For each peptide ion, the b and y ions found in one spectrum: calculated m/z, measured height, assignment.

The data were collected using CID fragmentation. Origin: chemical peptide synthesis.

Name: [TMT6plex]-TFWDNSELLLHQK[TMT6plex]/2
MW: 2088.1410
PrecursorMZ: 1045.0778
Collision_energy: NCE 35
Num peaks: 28
331.22 7 b1
376.28 24 y1
478.29 12 b2
504.33 38 y2
641.39 56 y3
655.89 2 y9++
664.37 11 b3
713.40 1 y10++
754.48 33 y4
779.39 100 b4
793.41 3 b11++
806.44 3 y11++
857.44 7 b12++
867.56 23 y5
879.97 5 y12++
893.44 17 b5
980.65 34 y6
1109.69 36 y7
1196.72 12 y8
1222.59 35 b8
1310.76 75 y9
1335.68 47 b9
1425.79 17 y10
1448.76 43 b10
1585.82 17 b11
1611.87 11 y11
1713.88 9 b12
1758.94 7 y12

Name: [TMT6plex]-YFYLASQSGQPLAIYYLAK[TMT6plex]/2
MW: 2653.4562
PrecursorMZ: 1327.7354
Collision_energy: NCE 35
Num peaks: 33
376.28 3 y1
393.23 5 b1
447.31 9 y2
540.30 18 b2
560.40 10 y3
703.37 37 b3
704.92 10 y10++
723.46 16 y4
816.45 44 b4
886.52 45 y5
887.49 60 b5
974.52 20 b6
976.56 2 y16++
999.61 20 y6
1070.64 22 y7
1102.58 22 b7
1183.73 4 y8
1189.61 21 b8
1246.63 10 b9
1280.78 100 y9
1374.69 78 b10
1408.84 7 y10
1465.86 24 y11
1471.74 2 b11
1552.89 35 y12
1584.83 11 b12
1655.86 12 b13
1680.95 10 y13
1767.98 25 y14
1768.95 33 b14
1839.02 18 y15
1932.01 5 b15
1952.11 7 y16

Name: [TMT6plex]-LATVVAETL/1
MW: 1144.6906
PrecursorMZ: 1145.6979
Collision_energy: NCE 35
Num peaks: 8
343.25 4 b1
414.29 8 b2
515.34 20 b3
614.41 41 b4
713.48 66 b5
784.51 51 b6
913.56 100 b7
1014.60 73 b8

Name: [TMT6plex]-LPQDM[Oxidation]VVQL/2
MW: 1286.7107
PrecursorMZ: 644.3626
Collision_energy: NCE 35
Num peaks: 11
260.16 28 y2
343.25 22 b1
359.23 9 y3
458.30 3 y4
568.37 3 b3
683.39 2 b4
720.36 2 y6
830.43 10 b5
929.50 47 b6
945.47 21 y8
1028.56 100 b7

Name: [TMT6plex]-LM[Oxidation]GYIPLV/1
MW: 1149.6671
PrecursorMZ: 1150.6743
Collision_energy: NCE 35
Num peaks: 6
490.29 2 b2
547.31 2 b3
710.37 34 b4
823.46 100 b5
920.51 1 b6
1033.60 19 b7

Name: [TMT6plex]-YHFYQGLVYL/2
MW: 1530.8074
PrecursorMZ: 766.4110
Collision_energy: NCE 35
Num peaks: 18
295.17 5 y2
394.23 2 y3
484.75 7 b5++
513.26 42 b6++
530.29 4 b2
569.80 74 b7++
570.30 71 y9++
619.33 100 b8++
677.36 5 b3
692.40 4 y6
700.86 72 b9++
840.42 8 b4
855.46 1 y7
968.48 8 b5
1025.50 2 b6
1138.59 12 b7
1139.59 8 y9
1237.66 9 b8

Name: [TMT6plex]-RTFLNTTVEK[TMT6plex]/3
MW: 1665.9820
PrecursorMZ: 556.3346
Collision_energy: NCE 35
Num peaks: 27
188.64 1 y1++
244.16 3 b2++
302.70 2 y3++
317.70 3 b3++
374.24 5 b4++
376.28 41 y1
386.27 2 b1
431.26 30 b5++
460.77 7 y6++
481.78 16 b6++
487.32 14 b2
505.32 100 y2
532.31 30 b7++
581.84 19 b8++
604.39 62 y3
634.39 2 b3
646.36 31 b9++
705.43 29 y4
747.47 20 b4
806.48 11 y5
861.51 7 b5
920.53 3 y6
962.56 3 b6
1063.61 4 b7
1162.68 2 b8
1180.68 1 y8
1291.72 1 b9

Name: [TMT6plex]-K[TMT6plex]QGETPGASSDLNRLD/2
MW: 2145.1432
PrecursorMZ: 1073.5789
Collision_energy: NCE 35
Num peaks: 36
517.27 2 y4
587.43 25 b1
614.36 2 b8++
630.36 66 y5
657.87 3 b9++
687.83 5 y13++
701.39 2 b10++
715.49 15 b2
716.34 6 y14++
745.38 7 y6
758.90 16 b11++
772.51 12 b3
815.45 3 b12++
832.42 4 y7
872.47 8 b13++
901.55 74 b4
919.45 14 y8
950.52 87 b14++
990.49 6 y9
1002.60 37 b5
1007.06 100 b15++
1047.51 10 y10
1099.65 1 b6
1144.56 43 y11
1156.67 6 b7
1227.71 16 b8
1245.61 37 y12
1314.74 6 b9
1374.65 2 y13
1401.77 4 b10
1431.67 13 y14
1516.80 67 b11
1559.73 6 y15
1629.88 4 b12
1743.93 2 b13
1900.03 1 b14

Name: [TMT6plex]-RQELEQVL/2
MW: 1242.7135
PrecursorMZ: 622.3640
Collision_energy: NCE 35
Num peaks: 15
231.17 2 y2
359.23 1 y3
378.73 4 b4++
386.27 3 b1
443.25 28 b5++
507.28 100 b6++
514.33 2 b2
556.82 77 b7++
601.36 3 y5
643.37 3 b3
730.40 3 y6
756.46 3 b4
885.50 8 b5
1013.56 9 b6
1112.63 2 b7

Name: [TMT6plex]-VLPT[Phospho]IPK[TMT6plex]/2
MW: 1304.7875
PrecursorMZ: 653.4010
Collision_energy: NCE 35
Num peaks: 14
329.24 36 b1
376.28 23 y1
432.74 1 y5++
442.32 73 b2
473.33 100 y2
489.29 30 y6++
539.38 2 b3
586.41 44 y3
720.39 6 b4
767.43 19 y4
833.47 16 b5
864.48 24 y5
930.53 3 b6
977.56 15 y6